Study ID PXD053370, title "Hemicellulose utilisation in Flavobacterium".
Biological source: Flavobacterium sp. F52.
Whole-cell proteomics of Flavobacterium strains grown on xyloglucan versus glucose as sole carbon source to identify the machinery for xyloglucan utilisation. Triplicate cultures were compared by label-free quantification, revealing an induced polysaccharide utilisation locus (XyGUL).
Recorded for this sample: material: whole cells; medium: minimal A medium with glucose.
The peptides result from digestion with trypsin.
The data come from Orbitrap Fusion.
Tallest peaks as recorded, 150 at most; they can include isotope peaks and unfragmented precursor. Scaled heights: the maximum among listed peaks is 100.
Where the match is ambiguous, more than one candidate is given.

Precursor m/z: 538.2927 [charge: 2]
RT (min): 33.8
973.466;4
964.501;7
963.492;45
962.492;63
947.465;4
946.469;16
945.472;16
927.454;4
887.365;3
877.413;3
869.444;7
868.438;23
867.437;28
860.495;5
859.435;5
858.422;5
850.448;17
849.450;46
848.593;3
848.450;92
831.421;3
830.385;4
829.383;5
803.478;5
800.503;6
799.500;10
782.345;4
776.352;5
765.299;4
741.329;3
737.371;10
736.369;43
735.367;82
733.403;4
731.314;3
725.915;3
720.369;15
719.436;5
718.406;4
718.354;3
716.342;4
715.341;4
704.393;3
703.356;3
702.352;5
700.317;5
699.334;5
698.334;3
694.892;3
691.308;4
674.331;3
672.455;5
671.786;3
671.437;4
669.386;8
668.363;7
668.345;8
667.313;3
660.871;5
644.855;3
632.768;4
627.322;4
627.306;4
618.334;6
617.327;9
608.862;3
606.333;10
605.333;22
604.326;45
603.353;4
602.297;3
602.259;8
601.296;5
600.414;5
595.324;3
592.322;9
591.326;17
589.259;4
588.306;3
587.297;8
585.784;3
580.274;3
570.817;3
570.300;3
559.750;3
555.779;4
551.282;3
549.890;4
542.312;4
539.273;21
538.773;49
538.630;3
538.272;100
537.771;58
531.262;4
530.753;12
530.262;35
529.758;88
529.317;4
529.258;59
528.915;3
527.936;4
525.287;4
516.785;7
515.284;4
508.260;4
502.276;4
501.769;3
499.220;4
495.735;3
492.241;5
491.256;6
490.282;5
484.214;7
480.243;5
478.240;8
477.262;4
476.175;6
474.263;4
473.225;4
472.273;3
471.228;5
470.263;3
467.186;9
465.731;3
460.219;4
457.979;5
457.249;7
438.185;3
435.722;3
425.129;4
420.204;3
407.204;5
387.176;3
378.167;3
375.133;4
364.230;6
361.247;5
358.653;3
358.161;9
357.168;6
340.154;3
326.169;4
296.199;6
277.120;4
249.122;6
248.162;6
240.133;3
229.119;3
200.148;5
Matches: {"INLMNELTK": "very strong, 99%"}
Theoretical neutral mass: 1074.5743 Da
Error: -3.2 ppm
Intensity explained: 36%
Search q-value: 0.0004
Observed mass: 1074.571 Da
Interpreted peaks:
ion	m/z
y2	248.16
y3	361.25
y4	490.28
y5	604.33
y6	735.37
y7	848.45
y8	962.49
b6	715.34
y4-H2O	472.27
y5-NH3	587.30
y7-NH3	831.42
y8-NH3	945.47
int(MNE)	375.13
y5+i	605.33
y5+2i	606.33
b6+i	716.34
y6+i	736.37
y6+2i	737.37
y7+i	849.45
y7+2i	850.45
y8-NH3+i	946.47
y8-NH3+2i	947.47
y8+i	963.49
y8+2i	964.50